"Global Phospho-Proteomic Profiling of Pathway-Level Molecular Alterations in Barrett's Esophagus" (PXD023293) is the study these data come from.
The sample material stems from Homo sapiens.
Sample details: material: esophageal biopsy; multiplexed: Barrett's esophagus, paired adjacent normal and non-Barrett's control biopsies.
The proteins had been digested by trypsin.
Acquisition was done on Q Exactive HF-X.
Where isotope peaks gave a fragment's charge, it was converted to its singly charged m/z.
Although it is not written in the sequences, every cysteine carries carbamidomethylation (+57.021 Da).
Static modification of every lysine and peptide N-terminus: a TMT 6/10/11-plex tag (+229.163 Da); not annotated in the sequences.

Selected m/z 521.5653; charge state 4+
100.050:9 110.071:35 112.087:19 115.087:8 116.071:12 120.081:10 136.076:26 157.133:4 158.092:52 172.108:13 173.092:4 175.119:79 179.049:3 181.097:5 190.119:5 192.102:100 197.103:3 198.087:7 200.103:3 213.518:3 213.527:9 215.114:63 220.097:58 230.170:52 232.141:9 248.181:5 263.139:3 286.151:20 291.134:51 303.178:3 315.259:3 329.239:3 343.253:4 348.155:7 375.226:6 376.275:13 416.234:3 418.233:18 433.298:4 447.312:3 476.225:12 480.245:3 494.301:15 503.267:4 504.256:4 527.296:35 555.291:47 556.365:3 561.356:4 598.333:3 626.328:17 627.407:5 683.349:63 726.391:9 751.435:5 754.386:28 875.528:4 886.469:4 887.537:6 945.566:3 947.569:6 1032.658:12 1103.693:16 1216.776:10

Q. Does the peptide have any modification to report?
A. No reportable modification.

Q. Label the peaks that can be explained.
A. {"y1": 376.275, "y2": 447.312, "y4": 561.356, "y7": 1032.658, "y8": 1103.693, "y9": 1216.776, "b2": 418.233, "b3": 555.291, "b4": 626.328, "b5": 683.349, "b6": 754.386, "a3": 527.296, "a4": 598.333, "a6": 726.391, "internal-AGA": 200.103, "H immonium": 110.071, "tag ion": 230.170}

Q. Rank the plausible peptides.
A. MGHAGAIIAGGKGGAK
How sure: 99%

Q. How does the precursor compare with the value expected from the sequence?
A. The expected m/z is 521.5658, making the error -0.9 ppm.

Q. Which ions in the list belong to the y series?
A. y1, y2, y4, y7, y8 and y9.